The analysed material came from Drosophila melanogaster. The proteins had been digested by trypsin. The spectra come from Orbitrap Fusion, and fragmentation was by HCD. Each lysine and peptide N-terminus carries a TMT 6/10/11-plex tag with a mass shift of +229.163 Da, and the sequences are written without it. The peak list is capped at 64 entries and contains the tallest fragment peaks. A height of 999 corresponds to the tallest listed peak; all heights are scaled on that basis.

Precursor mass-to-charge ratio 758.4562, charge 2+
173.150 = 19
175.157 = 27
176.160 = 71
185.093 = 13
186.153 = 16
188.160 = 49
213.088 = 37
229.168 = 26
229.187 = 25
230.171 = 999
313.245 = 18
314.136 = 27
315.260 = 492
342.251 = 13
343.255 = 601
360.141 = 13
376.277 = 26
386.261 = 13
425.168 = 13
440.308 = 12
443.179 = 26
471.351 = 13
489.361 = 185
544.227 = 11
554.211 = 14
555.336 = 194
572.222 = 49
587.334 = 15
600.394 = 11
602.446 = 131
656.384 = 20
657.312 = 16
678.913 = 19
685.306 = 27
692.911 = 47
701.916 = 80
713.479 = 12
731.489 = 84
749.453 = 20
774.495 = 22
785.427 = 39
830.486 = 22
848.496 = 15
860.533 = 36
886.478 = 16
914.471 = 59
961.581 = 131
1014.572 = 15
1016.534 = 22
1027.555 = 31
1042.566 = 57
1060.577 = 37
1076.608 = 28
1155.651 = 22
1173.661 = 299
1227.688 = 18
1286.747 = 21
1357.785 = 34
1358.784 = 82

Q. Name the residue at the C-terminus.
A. Residue: leucine or isoleucine (L/I).

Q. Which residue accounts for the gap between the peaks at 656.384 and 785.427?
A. The residue matching the gap of 129.043 is glutamate (E), residue mass 129.043.

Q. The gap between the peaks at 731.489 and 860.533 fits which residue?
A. A gap of 129.044 fits glutamate (E), residue mass 129.043.

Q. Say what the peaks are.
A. 230.171 is cleaved tag, 343.255 is b1, 315.260 is a1, 1173.661 is y8, 555.336 is b3, 489.361 is y2, 961.581 is y6, 602.446 is y3, 731.489 is y4, 914.471 is b6, 572.222 is int PDTEE, 692.911 is b8^2, 785.427 is b5, 213.088 is int PD, 860.533 is y5, 1027.555 is b7, 1076.608 is y7, 314.136 is int PDT, 685.306 is int PDTEEL, 443.179 is int PDTE, 1155.651 is y8-H2O, 749.453 is prec-H2O^2, 656.384 is b4, 886.478 is a6, 587.334 is y8^2, 360.141 is int TEE, 185.093 is int PD-CO, 471.351 is y2-H2O, 713.479 is y4-H2O, 440.308 is b2, 600.394 is int ELK

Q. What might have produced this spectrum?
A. LPDTEELKL 99%